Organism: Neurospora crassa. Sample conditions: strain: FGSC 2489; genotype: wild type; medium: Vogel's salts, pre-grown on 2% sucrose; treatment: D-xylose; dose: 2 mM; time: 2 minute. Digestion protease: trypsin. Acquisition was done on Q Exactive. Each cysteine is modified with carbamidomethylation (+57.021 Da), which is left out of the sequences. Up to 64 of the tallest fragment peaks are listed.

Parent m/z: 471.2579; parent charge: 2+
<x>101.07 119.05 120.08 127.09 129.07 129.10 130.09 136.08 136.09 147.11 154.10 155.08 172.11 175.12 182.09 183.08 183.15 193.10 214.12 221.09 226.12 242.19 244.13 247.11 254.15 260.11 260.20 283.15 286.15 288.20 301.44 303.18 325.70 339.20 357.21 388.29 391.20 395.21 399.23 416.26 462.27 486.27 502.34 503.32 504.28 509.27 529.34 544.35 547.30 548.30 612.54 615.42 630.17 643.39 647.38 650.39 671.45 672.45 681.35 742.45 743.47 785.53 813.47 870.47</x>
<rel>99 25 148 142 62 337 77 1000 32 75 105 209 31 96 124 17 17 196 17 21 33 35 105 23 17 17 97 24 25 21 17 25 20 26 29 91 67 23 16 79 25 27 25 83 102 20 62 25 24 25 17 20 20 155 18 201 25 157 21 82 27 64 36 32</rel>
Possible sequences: {"AGYFDKLK": "firm, 99%"}
Explained intensity: 59%; Bonds covered: 7 of 7; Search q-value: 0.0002; Taxon: Neurospora crassa
Ion assignments: a2 = 101.07, Imm-F = 120.08, b2 = 129.07, y1-H2O = 129.10, y1-NH3 = 130.09, Imm-Y = 136.08, y1 = 147.11, internal GY-CO = 193.10, internal GY = 221.09, y2-H2O = 242.19, internal DK = 244.13, y2 = 260.20, y5 2+ = 325.70, internal DKL = 357.21, y3 = 388.29, internal FDK = 391.20, y4 = 503.32, internal FDKL = 504.28, y5 = 650.39, y7 = 870.47